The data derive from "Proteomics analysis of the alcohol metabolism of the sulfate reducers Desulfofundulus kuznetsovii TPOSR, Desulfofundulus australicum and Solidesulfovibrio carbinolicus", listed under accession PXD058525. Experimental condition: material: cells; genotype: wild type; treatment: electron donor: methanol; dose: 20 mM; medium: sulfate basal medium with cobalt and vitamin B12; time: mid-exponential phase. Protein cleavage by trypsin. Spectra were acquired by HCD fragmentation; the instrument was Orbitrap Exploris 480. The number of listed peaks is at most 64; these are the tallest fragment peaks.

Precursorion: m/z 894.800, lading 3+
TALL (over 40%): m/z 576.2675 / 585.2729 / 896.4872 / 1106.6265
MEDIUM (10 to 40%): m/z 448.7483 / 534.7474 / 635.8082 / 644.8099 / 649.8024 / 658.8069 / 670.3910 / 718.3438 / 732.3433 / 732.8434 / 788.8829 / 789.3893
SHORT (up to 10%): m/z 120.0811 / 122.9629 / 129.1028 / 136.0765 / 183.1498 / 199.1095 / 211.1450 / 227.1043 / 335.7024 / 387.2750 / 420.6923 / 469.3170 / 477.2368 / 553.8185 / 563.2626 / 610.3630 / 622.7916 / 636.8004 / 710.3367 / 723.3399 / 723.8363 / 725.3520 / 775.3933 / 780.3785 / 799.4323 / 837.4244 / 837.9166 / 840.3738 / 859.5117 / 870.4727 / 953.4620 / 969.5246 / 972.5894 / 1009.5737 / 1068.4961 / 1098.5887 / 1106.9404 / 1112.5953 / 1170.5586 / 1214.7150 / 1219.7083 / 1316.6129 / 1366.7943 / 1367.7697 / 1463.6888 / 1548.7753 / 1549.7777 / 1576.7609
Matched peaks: 387.2750 is y(3) +VLR, 670.3910 is y(6) +PAD, 335.7024 is y(6)++, 799.4323 is y(7) +E, 896.4872 is y(8) +P, 448.7483 is y(8)++, 1009.5737 is y(9) +L, 1106.6265 is y(10) +P, 553.8185 is y(10)++, 1219.7083 is y(11) +L, 610.3630 is y(11)++, 1366.7943 is y(12) +F, 725.3520 is b(6), 840.3738 is b(7) +D, 420.6923 is b(7)++, 953.4620 is b(8) +I, 477.2368 is b(8)++, 1068.4961 is b(9) +D, 534.7474 is b(9)++, 585.2729 is b(10)++ +T, 1316.6129 is b(11) +F, 658.8069 is b(11)++, 1463.6888 is b(12) +F, 732.3433 is b(12)++, 1576.7609 is b(13) +L, 788.8829 is b(13)++, 837.4244 is b(14)++ +P, 576.2675 is b(10)-H2O++, 649.8024 is b(11)-H2O++, 723.3399 is b(12)-H2O++, 723.8363 is b(12)-NH3++, 780.3785 is b(13)-NH3++, 1548.7753 is a(13), 183.1498 is int. LP-CO, 199.1095 is int. PE-CO, 211.1450 is int. LP, 227.1043 is int. PE, 120.0811 is immonium F, 136.0765 is immonium Y, 732.8434 is b(12)++ 13C, 789.3893 is b(13)++ 13C, 1549.7777 is a(13) 13C
Possible sequences:
  RPNGYHDIDTFFLPLPEPADVLR (confidence 0.99)
Elemental formula: C124H184N32O35; Share of listed intensity explained: 84%; Backbone bonds with an ion: 13 of 22; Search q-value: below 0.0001; Precursor neutral mass: 2681.378 Da
Probable second peptide in the scan: KAFLVGAATIIELEQEVQGDTPPKK (3+), giving 469.3170 is y(4), 859.5117 is b(9), 870.4727 is y(8), 972.5894 is b(10), 1098.5887 is y(10), 1214.7150 is b(12)